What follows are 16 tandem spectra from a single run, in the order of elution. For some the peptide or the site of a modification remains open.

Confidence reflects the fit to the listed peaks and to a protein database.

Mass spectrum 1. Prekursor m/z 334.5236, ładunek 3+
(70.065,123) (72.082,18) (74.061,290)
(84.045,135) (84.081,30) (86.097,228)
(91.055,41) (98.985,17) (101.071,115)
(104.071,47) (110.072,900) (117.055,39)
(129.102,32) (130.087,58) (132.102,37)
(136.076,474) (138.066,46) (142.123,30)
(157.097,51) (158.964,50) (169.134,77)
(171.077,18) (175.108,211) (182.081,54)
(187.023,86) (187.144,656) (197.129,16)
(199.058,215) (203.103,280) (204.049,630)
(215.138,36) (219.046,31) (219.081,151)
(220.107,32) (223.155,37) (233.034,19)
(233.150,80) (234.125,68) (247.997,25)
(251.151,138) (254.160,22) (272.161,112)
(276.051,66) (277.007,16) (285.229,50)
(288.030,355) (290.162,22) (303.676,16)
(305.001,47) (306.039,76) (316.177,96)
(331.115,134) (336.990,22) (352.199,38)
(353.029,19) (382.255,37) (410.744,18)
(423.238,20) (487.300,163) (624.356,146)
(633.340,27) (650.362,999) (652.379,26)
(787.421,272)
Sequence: TIHPRKSY
Confidence: medium
Other contenders: none close
Ions assigned: 182.081 = y1, 650.362 = y5, 787.421 = y6, 215.138 = b2, 352.199 = b3, 410.744 = b7²⁺, 633.340 = y5-NH3, 197.129 = b2-H2O, 74.061 = a1, 187.144 = a2, 223.155 = int(IH-CO), 251.151 = int(IH), 254.160 = int(PR), 382.255 = int(PRK), 70.065 = immonium P, 84.081 = immonium K-NH3, 86.097 = immonium L/I, 110.072 = immonium H, 136.076 = immonium Y

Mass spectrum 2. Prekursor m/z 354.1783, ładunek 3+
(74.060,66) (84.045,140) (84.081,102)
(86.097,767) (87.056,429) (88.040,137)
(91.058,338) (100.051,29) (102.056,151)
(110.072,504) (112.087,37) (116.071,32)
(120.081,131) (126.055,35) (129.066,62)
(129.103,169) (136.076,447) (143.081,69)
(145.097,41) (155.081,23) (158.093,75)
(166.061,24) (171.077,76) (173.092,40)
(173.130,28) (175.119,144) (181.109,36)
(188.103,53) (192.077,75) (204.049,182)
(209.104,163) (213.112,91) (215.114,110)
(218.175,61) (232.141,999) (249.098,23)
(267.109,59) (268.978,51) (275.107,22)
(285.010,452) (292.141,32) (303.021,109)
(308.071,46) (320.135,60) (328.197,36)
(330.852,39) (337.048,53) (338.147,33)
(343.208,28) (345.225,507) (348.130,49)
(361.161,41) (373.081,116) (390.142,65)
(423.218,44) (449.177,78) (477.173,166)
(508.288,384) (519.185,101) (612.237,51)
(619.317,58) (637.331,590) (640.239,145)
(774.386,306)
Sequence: NTAHEYLGR
Confidence: high
Other contenders: none close
Calculated monoisotopic mass: 1059.5098 Da; Protein: Calcineurin-binding protein cabin-1 (CABIN1, Q9Y6J0)
Ions assigned: 175.119 = y1, 232.141 = y2, 345.225 = y3, 508.288 = y4, 637.331 = y5, 774.386 = y6, 423.218 = y7²⁺, 158.093 = y1-NH3, 215.114 = y2-NH3, 328.197 = y3-NH3, 619.317 = y5-H2O, 87.056 = a1, 188.103 = a2, 145.097 = int(TA-CO), 155.081 = int(TA-H2O), 173.092 = int(TA), 181.109 = int(AH-CO), 209.104 = int(AH), 249.098 = int(HE-H2O), 267.109 = int(HE), 320.135 = int(AHE-H2O), 338.147 = int(AHE), 74.060 = immonium T, 84.045 = immonium E-H2O, 86.097 = immonium L/I, 102.056 = immonium E, 110.072 = immonium H, 112.087 = immonium R-NH3, 136.076 = immonium Y

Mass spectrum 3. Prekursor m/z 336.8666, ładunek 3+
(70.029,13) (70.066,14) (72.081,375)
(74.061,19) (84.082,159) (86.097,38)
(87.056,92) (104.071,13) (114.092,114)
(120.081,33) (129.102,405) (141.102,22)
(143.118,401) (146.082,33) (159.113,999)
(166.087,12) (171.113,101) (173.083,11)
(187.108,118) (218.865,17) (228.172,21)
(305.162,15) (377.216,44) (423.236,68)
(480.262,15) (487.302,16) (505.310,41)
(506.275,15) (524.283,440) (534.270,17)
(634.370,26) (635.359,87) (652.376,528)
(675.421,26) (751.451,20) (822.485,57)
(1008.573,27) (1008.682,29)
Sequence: SVAVKTTRF
Confidence: high
Other contenders: none close
Calculated monoisotopic mass: 1007.5764 Da; Protein: Ubiquitin carboxyl-terminal hydrolase 5 (USP5, P45974)
Ions assigned: 166.087 = y1, 423.236 = y3, 524.283 = y4, 652.376 = y5, 751.451 = y6, 822.485 = y7, 187.108 = b2, 305.162 = y2-NH3, 506.275 = y4-H2O, 634.370 = y5-H2O, 635.359 = y5-NH3, 159.113 = a2, 143.118 = int(VA-CO), 171.113 = int(VA), 228.172 = int(VK), 487.302 = int(KTTR), 72.081 = immonium V, 74.061 = immonium T, 84.082 = immonium K-NH3, 120.081 = immonium F

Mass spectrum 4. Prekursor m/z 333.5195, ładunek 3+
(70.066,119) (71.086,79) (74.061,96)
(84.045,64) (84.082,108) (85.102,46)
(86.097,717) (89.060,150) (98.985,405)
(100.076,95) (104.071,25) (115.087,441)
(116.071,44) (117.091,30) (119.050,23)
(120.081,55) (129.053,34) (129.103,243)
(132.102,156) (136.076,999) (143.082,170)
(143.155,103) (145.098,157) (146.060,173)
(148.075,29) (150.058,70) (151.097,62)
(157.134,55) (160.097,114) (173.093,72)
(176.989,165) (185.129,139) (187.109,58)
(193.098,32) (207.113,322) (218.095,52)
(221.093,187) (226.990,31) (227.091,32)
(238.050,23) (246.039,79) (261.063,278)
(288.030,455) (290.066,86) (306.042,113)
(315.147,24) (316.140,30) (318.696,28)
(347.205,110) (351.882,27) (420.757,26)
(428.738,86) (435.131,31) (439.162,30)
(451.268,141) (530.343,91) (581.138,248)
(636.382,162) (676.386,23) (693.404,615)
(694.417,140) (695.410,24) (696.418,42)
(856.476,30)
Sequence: AAYGGKLRY
Confidence: high
Other contenders: none close
Calculated monoisotopic mass: 997.5345 Da; Protein: Basement membrane-specific heparan sulfate proteoglycan core protein (HSPG2, P98160)
Ions assigned: 451.268 = y3, 636.382 = y5, 318.696 = y5²⁺, 693.404 = y6, 347.205 = y6²⁺, 856.476 = y7, 428.738 = y7²⁺, 143.082 = b2, 676.386 = y6-NH3, 115.087 = a2, 84.082 = immonium K-NH3, 86.097 = immonium L/I, 136.076 = immonium Y

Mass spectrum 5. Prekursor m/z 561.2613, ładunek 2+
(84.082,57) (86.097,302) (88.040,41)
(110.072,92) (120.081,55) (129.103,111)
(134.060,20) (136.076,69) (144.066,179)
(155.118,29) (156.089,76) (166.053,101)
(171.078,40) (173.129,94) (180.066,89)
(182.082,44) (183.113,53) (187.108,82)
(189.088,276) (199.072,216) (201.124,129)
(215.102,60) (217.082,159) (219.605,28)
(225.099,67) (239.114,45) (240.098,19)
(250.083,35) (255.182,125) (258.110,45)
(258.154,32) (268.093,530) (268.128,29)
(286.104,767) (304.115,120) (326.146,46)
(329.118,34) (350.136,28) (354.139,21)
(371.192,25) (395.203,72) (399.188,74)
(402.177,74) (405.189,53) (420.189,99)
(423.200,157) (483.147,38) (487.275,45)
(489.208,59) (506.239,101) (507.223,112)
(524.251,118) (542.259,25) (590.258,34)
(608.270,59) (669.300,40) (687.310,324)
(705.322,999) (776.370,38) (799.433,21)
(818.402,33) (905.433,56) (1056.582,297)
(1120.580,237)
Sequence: DTSLPTSHTY
Confidence: high
Other contenders: none close
Calculated monoisotopic mass: 1120.5037 Da; Protein: Protein cereblon (CRBN, Q96SW2)
Ions assigned: 182.082 = y1, 420.189 = y3, 507.223 = y4, 608.270 = y5, 705.322 = y6, 818.402 = y7, 905.433 = y8, 217.082 = b2, 304.115 = b3, 402.177 = y3-H2O, 489.208 = y4-H2O, 590.258 = y5-H2O, 687.310 = y6-H2O, 199.072 = b2-H2O, 286.104 = b3-H2O, 399.188 = b4-H2O, 88.040 = a1, 189.088 = a2, 173.129 = int(SL-CO), 183.113 = int(SL-H2O), 201.124 = int(SL), 225.099 = int(SH), 239.114 = int(HT), 326.146 = int(TSH), 423.200 = int(PTSH), 524.251 = int(PTSHT), 86.097 = immonium L/I, 110.072 = immonium H, 136.076 = immonium Y

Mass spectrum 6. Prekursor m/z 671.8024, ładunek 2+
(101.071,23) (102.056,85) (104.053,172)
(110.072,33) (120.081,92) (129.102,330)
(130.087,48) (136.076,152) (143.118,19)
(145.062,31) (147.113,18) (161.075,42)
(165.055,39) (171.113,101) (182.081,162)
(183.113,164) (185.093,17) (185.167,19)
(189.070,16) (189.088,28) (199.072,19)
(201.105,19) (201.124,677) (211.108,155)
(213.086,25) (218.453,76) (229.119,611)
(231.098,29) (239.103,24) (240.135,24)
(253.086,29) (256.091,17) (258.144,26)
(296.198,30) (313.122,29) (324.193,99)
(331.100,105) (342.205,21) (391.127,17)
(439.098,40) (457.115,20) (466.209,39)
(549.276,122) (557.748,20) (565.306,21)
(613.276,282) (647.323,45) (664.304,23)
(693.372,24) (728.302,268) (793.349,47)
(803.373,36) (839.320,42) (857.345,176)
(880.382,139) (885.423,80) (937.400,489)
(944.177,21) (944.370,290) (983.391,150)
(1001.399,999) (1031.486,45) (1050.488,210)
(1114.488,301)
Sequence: EVIGSEDFRGSM(ox)
Confidence: high
Other contenders: none close
Calculated monoisotopic mass: 1341.5871 Da; Protein: SEC14-like protein 1 (SEC14L1, Q92503)
Ions assigned: 253.086 = y2, 466.209 = y4, 613.276 = y5, 728.302 = y6, 857.345 = y7, 944.370 = y8, 1001.399 = y9, 1114.488 = y10, 557.748 = y10²⁺, 229.119 = b2, 342.205 = b3, 189.088 = y2-CH4SO, 549.276 = y5-CH4SO, 664.304 = y6-CH4SO, 793.349 = y7-CH4SO, 880.382 = y8-CH4SO, 937.400 = y9-CH4SO, 983.391 = y9-H2O, 1050.488 = y10-CH4SO, 211.108 = b2-H2O, 324.193 = b3-H2O, 102.056 = a1, 201.124 = a2, 143.118 = int(IG-CO), 145.062 = int(GS), 171.113 = int(IG), 240.135 = int(IGS-H2O), 258.144 = int(IGS), 104.053 = immonium M, 120.081 = immonium F

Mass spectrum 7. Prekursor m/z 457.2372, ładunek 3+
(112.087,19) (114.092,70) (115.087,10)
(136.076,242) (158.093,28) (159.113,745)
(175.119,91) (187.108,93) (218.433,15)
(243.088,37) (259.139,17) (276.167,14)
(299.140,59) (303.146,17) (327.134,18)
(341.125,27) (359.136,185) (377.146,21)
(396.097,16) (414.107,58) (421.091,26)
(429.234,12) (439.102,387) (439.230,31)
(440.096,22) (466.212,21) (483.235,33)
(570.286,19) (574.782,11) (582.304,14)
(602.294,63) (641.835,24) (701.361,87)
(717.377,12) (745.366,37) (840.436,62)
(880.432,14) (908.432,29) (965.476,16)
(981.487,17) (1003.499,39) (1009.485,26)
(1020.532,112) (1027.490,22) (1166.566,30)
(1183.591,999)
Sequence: SVYYRVYYTR
Confidence: high
Other contenders: none close
Calculated monoisotopic mass: 1368.6826 Da; Protein: Golgi resident protein GCP60 (ACBD3, Q9H3P7)
Ions assigned: 175.119 = y1, 276.167 = y2, 439.230 = y3, 602.294 = y4, 701.361 = y5, 429.234 = y6²⁺, 1020.532 = y7, 1183.591 = y8, 641.835 = y9²⁺, 187.108 = b2, 158.093 = y1-NH3, 259.139 = y2-NH3, 840.436 = y6-NH3, 1003.499 = y7-NH3, 1166.566 = y8-NH3, 159.113 = a2, 299.140 = int(YY-CO), 327.134 = int(YY), 483.235 = int(YYR), 582.304 = int(VYYR), 112.087 = immonium R-NH3, 136.076 = immonium Y

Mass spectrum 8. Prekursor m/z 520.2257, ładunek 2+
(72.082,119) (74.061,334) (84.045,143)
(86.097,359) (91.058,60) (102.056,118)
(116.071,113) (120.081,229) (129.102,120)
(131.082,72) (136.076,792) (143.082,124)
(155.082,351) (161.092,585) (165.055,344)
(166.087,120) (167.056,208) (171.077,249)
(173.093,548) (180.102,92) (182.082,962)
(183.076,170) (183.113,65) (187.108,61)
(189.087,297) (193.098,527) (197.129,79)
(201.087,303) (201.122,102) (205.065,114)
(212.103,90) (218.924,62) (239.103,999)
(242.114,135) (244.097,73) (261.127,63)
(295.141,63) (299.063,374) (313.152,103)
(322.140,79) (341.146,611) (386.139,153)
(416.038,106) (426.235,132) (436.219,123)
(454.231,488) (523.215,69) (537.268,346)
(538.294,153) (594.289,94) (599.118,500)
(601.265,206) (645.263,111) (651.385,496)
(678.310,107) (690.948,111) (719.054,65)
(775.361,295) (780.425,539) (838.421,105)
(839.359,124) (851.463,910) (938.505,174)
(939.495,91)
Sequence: EAPGGELM(ox)GY
Confidence: fairly high
Other contenders: none close
Calculated monoisotopic mass: 1038.4328 Da; Protein: N-alpha-acetyltransferase 20 (NAA20, P61599)
Ions assigned: 182.082 = y1, 239.103 = y2, 386.139 = y3, 839.359 = y8, 201.087 = b2, 322.140 = y3-CH4SO, 678.310 = y7-CH4SO, 775.361 = y8-CH4SO, 183.076 = b2-H2O, 523.215 = b6-H2O, 102.056 = a1, 173.093 = a2, 212.103 = int(PGG), 341.146 = int(PGGE), 454.231 = int(PGGEL), 601.265 = int(PGGELM(ox)), 84.045 = immonium E-H2O, 86.097 = immonium L/I, 136.076 = immonium Y

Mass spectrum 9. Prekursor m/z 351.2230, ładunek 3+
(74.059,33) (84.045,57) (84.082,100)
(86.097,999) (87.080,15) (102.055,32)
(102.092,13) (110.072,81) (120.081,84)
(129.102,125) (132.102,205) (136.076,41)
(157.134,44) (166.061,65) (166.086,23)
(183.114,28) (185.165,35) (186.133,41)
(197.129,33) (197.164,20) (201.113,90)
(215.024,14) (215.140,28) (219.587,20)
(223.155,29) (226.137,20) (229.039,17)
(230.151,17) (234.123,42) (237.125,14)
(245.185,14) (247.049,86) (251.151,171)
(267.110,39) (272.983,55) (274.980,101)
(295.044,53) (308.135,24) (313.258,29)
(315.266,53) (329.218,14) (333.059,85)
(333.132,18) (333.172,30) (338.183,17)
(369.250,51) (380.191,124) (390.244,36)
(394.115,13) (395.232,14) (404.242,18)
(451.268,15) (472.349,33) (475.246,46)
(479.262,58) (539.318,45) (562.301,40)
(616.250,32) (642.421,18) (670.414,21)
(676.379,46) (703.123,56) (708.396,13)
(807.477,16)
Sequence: IHEVTKVLL
Confidence: high
Other contenders: none close
Calculated monoisotopic mass: 1050.6437 Da; Protein: Neutral alpha-glucosidase AB (GANAB, Q14697)
Ions assigned: 132.102 = y1, 245.185 = y2, 472.349 = y4, 251.151 = b2, 380.191 = b3, 479.262 = b4, 708.396 = b6, 807.477 = b7, 404.242 = b7²⁺, 562.301 = b5-H2O, 395.232 = b7-H2O²⁺, 223.155 = a2, 451.268 = a4, 230.151 = int(TK), 267.110 = int(HE), 329.218 = int(VTK), 74.059 = immonium T, 84.045 = immonium E-H2O, 84.082 = immonium K-NH3, 86.097 = immonium L/I, 102.055 = immonium E, 110.072 = immonium H

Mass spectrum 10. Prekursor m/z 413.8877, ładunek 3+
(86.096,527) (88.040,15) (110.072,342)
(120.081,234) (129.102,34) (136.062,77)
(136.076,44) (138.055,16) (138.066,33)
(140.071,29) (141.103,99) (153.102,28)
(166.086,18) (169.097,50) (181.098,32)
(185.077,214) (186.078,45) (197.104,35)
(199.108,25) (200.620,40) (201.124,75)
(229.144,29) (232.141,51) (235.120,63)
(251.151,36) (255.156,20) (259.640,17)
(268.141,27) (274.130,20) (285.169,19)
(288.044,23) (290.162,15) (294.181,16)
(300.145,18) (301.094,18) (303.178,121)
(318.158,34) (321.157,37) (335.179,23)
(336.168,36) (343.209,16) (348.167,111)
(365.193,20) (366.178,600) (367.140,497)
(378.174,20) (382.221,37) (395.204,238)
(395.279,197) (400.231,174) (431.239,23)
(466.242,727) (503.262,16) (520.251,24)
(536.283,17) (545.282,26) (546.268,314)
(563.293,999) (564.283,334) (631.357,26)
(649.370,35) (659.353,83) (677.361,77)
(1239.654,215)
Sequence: DLHPTLPAGRY
Confidence: high
Other contenders: none close
Calculated monoisotopic mass: 1238.6408 Da; Protein: Cell cycle control protein 50A (TMEM30A, Q9NV96)
Ions assigned: 395.204 = y3, 466.242 = y4, 563.293 = y5, 366.178 = b3, 564.283 = b5, 677.361 = b6, 321.157 = y2-NH3, 378.174 = y3-NH3, 348.167 = b3-H2O, 546.268 = b5-H2O, 659.353 = b6-H2O, 88.040 = a1, 201.124 = a2, 536.283 = a5, 649.370 = a6, 1239.654 = parent, 141.103 = int(PA-CO), 169.097 = int(PA), 181.098 = int(PT-H2O), 199.108 = int(PT), 235.120 = int(HP), 251.151 = int(LH), 285.169 = int(AGR), 318.158 = int(HPT-H2O), 336.168 = int(HPT), 382.221 = int(PAGR), 86.096 = immonium L/I, 110.072 = immonium H, 136.076 = immonium Y

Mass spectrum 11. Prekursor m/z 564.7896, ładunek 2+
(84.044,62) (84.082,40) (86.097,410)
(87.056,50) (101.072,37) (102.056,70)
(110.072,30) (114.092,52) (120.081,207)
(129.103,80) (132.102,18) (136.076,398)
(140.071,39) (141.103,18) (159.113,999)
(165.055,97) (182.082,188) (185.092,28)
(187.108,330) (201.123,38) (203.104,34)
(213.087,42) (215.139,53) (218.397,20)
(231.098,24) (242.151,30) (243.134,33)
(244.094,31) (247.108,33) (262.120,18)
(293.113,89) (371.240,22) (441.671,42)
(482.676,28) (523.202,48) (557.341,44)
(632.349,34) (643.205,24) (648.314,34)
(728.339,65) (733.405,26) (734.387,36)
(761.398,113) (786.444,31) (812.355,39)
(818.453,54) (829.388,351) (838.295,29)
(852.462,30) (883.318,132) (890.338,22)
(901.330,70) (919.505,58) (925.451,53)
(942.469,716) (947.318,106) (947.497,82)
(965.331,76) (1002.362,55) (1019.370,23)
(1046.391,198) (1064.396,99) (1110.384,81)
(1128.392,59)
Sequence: SVITRFNEY
Confidence: high
Other contenders: none close
Calculated monoisotopic mass: 1127.5611 Da; Protein: Intermembrane lipid transfer protein VPS13C (VPS13C, Q709C8)
Ions assigned: 182.082 = y1, 728.339 = y5, 829.388 = y6, 942.469 = y7, 187.108 = b2, 557.341 = b5, 818.453 = b7, 947.497 = b8, 293.113 = y2-H2O, 812.355 = y6-NH3, 925.451 = y7-NH3, 159.113 = a2, 919.505 = a8, 215.139 = int(IT), 244.094 = int(NE), 262.120 = int(FN), 371.240 = int(ITR), 84.044 = immonium E-H2O, 86.097 = immonium L/I, 87.056 = immonium N, 102.056 = immonium E, 120.081 = immonium F, 136.076 = immonium Y

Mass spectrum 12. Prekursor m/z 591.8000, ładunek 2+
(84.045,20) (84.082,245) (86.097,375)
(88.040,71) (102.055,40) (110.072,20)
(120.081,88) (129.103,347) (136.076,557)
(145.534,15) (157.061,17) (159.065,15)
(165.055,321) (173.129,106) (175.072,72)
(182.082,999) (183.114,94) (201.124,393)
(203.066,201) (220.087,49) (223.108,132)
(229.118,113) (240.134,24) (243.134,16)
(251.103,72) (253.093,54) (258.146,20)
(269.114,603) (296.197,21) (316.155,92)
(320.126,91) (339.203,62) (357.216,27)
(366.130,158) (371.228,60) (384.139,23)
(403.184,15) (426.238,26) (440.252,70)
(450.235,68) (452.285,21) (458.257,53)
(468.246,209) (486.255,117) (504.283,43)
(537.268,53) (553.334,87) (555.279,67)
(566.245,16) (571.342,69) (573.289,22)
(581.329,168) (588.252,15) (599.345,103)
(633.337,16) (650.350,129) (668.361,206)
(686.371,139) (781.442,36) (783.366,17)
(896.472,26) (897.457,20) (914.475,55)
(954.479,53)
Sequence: EVKEISLDSY
Confidence: high
Other contenders: none close
Calculated monoisotopic mass: 1181.5816 Da; Protein: Centromere protein F (CENPF, P49454)
Ions assigned: 182.082 = y1, 269.114 = y2, 384.139 = y3, 954.479 = y8, 229.118 = b2, 357.216 = b3, 486.255 = b4, 599.345 = b5, 686.371 = b6, 914.475 = b8, 251.103 = y2-H2O, 366.130 = y3-H2O, 566.245 = y5-H2O, 339.203 = b3-H2O, 468.246 = b4-H2O, 581.329 = b5-H2O, 668.361 = b6-H2O, 781.442 = b7-H2O, 896.472 = b8-H2O, 897.457 = b8-NH3, 102.055 = a1, 201.124 = a2, 571.342 = a5, 175.072 = int(DS-CO), 203.066 = int(DS), 240.134 = int(KE-H2O), 243.134 = int(EI), 258.146 = int(KE), 371.228 = int(KEI), 403.184 = int(SLDS), 84.045 = immonium E-H2O, 84.082 = immonium K-NH3, 86.097 = immonium L/I, 88.040 = immonium D, 136.076 = immonium Y

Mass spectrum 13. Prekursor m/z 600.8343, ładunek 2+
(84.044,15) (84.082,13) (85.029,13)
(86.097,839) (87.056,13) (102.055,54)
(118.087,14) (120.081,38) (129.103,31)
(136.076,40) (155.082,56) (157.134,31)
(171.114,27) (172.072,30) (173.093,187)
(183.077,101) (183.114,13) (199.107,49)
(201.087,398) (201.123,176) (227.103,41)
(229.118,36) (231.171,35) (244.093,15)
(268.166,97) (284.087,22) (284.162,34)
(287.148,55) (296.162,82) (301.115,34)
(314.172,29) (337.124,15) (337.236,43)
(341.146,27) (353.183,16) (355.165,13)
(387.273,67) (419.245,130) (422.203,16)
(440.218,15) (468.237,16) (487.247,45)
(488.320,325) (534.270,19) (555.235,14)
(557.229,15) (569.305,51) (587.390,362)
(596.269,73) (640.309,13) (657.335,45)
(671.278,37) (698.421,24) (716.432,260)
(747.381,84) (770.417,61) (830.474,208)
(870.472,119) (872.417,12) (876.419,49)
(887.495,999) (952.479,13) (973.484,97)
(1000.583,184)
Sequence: EAIGNEVTRLV
Confidence: high
Other contenders: none close
Calculated monoisotopic mass: 1199.6510 Da; Protein: Phosphatidylinositol 4-kinase alpha (PI4KA, P42356)
Ions assigned: 118.087 = y1, 231.171 = y2, 387.273 = y3, 488.320 = y4, 587.390 = y5, 716.432 = y6, 830.474 = y7, 887.495 = y8, 1000.583 = y9, 201.087 = b2, 314.172 = b3, 698.421 = y6-H2O, 870.472 = y8-NH3, 183.077 = b2-H2O, 296.162 = b3-H2O, 353.183 = b4-H2O, 596.269 = b6-H2O, 952.479 = b9-H2O, 102.055 = a1, 173.093 = a2, 171.114 = int(IG), 172.072 = int(GN), 183.114 = int(VT-H2O), 201.123 = int(VT), 229.118 = int(EV), 244.093 = int(NE), 301.115 = int(GNE), 84.044 = immonium E-H2O, 86.097 = immonium L/I, 87.056 = immonium N

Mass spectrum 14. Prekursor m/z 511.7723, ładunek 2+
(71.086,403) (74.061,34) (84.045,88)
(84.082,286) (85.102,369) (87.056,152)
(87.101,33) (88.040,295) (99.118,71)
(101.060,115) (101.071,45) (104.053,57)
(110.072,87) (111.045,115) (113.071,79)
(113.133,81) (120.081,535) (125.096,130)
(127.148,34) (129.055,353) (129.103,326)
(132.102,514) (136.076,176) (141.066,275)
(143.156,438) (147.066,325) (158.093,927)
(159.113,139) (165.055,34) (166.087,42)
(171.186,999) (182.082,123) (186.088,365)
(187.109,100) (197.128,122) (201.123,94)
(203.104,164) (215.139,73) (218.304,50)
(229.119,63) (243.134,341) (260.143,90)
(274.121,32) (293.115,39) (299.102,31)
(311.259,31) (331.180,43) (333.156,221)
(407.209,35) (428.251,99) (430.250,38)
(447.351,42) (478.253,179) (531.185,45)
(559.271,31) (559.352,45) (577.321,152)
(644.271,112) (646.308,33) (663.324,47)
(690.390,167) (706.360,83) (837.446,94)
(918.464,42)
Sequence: NAFMKAVEL
Confidence: high
Other contenders: none close
Calculated monoisotopic mass: 1021.5267 Da; Protein: Intraflagellar transport protein 172 homolog (IFT172, Q9UG01)
Ions assigned: 132.102 = y1, 559.352 = y5, 690.390 = y6, 837.446 = y7, 186.088 = b2, 333.156 = b3, 663.324 = b6, 243.134 = y2-H2O, 646.308 = b6-NH3, 87.056 = a1, 158.093 = a2, 331.180 = int(MKA), 428.251 = int(KAVE), 430.250 = int(MKAV), 478.253 = int(AFMK), 84.045 = immonium E-H2O, 84.082 = immonium K-NH3, 104.053 = immonium M, 120.081 = immonium F

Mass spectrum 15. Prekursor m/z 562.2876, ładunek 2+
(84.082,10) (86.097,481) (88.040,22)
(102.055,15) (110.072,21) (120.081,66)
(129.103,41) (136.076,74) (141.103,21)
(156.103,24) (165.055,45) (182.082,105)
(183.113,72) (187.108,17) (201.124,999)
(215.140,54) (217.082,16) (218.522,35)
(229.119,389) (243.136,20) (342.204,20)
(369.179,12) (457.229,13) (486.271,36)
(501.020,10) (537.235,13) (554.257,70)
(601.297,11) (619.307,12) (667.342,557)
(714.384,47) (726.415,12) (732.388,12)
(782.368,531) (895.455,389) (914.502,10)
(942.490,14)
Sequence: DLLDIRSEY
Confidence: high
Other contenders: none close
Calculated monoisotopic mass: 1122.5557 Da; Protein: Annexin A11 (ANXA11, P50995)
Ions assigned: 182.082 = y1, 554.257 = y4, 667.342 = y5, 782.368 = y6, 895.455 = y7, 229.119 = b2, 342.204 = b3, 457.229 = b4, 726.415 = b6, 942.490 = b8, 537.235 = y4-NH3, 88.040 = a1, 201.124 = a2, 217.082 = int(SE), 486.271 = int(IRSE), 86.097 = immonium L/I, 102.055 = immonium E, 136.076 = immonium Y

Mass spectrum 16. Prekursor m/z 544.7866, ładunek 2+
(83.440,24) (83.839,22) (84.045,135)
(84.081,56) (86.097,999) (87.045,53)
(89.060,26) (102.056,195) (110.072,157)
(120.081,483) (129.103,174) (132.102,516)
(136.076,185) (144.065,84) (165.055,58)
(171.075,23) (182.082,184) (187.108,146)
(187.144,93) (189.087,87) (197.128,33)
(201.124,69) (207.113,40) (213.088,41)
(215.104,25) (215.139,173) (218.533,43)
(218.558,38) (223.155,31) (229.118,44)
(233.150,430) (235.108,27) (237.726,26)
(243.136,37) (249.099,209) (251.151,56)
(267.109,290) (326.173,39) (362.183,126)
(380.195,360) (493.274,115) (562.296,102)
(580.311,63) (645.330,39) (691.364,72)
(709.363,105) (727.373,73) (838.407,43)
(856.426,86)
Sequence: EHILSFETI
Confidence: high
Other contenders: none close
Calculated monoisotopic mass: 1087.5550 Da; Protein: Regulatory-associated protein of mTOR (RPTOR, Q8N122)
Ions assigned: 132.102 = y1, 233.150 = y2, 267.109 = b2, 380.195 = b3, 493.274 = b4, 580.311 = b5, 727.373 = b6, 856.426 = b7, 215.139 = y2-H2O, 691.364 = y6-H2O, 249.099 = b2-H2O, 362.183 = b3-H2O, 562.296 = b5-H2O, 838.407 = b7-H2O, 102.056 = a1, 201.124 = int(LS), 207.113 = int(SF-CO), 223.155 = int(HI-CO), 235.108 = int(SF), 251.151 = int(HI), 84.045 = immonium E-H2O, 86.097 = immonium L/I, 110.072 = immonium H, 120.081 = immonium F

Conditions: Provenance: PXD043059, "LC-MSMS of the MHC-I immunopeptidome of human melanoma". Source organism: Homo sapiens. Sample details: extract: MHC class I immunoprecipitated peptides. These are peptides measured without any protease digest. MS used: orbitrap.